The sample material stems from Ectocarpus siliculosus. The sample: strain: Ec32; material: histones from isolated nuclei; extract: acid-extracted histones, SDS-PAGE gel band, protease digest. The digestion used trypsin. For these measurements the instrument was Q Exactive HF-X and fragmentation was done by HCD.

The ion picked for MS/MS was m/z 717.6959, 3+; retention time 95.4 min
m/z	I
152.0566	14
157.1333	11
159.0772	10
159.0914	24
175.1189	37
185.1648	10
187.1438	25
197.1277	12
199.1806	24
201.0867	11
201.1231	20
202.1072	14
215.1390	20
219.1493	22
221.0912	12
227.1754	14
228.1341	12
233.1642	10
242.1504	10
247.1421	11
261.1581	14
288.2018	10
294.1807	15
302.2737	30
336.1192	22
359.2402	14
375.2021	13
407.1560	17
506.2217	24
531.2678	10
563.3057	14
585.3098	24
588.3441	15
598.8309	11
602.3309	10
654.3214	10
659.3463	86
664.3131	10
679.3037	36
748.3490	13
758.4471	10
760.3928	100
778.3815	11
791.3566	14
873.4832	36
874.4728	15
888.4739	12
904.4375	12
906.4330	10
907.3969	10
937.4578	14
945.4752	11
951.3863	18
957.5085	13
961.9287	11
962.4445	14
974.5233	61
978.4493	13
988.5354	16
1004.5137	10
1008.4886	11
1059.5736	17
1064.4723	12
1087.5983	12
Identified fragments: y7 = 760.3928 | y6 = 659.3463 | y9 = 974.5233 | y1 = 175.1189 | y8 = 873.4832 | int IT-CO = 187.1438 | imm. W = 159.0914 | y5-NH3 = 585.3098 | b5 = 506.2217 | int LI-CO = 199.1806 | b3 = 336.1192 | int IT = 215.1390 | b9 = 951.3863 | b4 = 407.1560 | y3 = 359.2402 | int LI = 227.1754 | y9-NH3 = 957.5085 | y10 = 1087.5983 | b2 = 221.0912 | int IT-H2O = 197.1277 | b10 = 1064.4723 | int EA = 201.0867 | int TG = 159.0772 | y5 = 602.3309 | y2 = 288.2018
Peptide candidates: {"YGDAVSWGDLITLTGNEAIR": "high"}
Modified residues: none
Chemical formula: C95H147N25O32
Precursor mass error: +0.7 ppm
Share of listed intensity explained: 55%
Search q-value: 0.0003
Species: Ectocarpus siliculosus